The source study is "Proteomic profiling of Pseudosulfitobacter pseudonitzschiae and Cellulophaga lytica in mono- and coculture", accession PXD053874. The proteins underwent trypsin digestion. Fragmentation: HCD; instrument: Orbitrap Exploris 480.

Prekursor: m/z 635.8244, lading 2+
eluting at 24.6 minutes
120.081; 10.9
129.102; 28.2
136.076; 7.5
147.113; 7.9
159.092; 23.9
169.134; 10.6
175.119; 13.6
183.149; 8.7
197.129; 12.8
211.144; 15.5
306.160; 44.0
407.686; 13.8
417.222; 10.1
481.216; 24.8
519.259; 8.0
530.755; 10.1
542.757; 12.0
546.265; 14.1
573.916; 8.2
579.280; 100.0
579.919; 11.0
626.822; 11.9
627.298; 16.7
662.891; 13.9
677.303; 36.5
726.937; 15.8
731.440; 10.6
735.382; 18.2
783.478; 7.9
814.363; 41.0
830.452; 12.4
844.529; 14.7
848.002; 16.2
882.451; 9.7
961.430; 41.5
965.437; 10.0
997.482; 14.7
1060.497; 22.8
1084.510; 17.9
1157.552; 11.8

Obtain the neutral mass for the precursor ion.
1269.634 Da. Working: subtract the proton mass 1.00728 from the m/z, then multiply by 2.

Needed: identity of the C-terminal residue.
Arginine, R.

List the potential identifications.
IPVFHMEAGNR
Posterior probability: 0.99

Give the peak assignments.
175.119 = y1 +R, 417.222 = y4 +AGN, 546.265 = y5 +E, 677.303 = y6 +M, 814.363 = y7 +H, 407.686 = y7²⁺, 961.430 = y8 +F, 481.216 = y8²⁺, 1060.497 = y9 +V, 530.755 = y9²⁺, 1157.552 = y10 +P, 579.280 = y10²⁺, 211.144 = b2 +IP, 183.149 = a2, 626.822 = precursor-H2O²⁺, 169.134 = int. PV-CO, 197.129 = int. PV, 120.081 = Imm-F

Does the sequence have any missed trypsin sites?
No site was missed.

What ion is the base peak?
m/z 579.280 is labelled y10²⁺, which refers to the last 10 residues (PVFHMEAGNR), charge 2+.